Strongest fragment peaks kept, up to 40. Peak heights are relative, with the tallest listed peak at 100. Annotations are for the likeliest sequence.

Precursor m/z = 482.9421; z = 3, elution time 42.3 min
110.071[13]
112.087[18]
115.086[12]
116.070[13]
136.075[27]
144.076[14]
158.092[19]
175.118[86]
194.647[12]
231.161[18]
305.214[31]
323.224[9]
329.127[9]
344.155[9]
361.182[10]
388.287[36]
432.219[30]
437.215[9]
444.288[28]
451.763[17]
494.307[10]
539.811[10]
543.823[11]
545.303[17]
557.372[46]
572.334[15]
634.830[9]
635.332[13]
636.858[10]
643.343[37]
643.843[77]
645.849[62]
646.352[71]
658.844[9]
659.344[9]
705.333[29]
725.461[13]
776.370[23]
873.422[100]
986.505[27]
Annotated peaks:
y1: 175.118
y3: 361.182
y4: 432.219
y5: 545.303
y6: 705.333
y7: 776.370
y8: 873.422
y8 2+: 437.215
y9: 986.505
b1 2+: 231.161
b5 2+: 451.763
b7 2+: 543.823
b8 2+: 572.334
b9 2+: 636.858
y1-NH3: 158.092
y3-NH3: 344.155
b2-NH3: 557.372
b4-NH3: 725.461
internal-PAC[Carbamidomethyl]: 329.127
immonium R-NH3: 112.087
whole tag: 305.214
Call: [TMTpro]-RIPAC[Carbamidomethyl]IAGER, probability 0.99
Mods: a TMTpro tag on the N-terminus and carbamidomethylation on C5 | Formula: C55[13C]7H108N18[15N]2O17S | Theoretical neutral mass: 1445.8098 Da | Precursor mass error: -3.6 ppm | Share of listed intensity explained: 54% | Backbone bonds with an ion: 9 of 9

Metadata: Sample species: Homo sapiens. Proteolytic enzyme: trypsin. MS2 spectra: HCD, acquired on Orbitrap Exploris 480.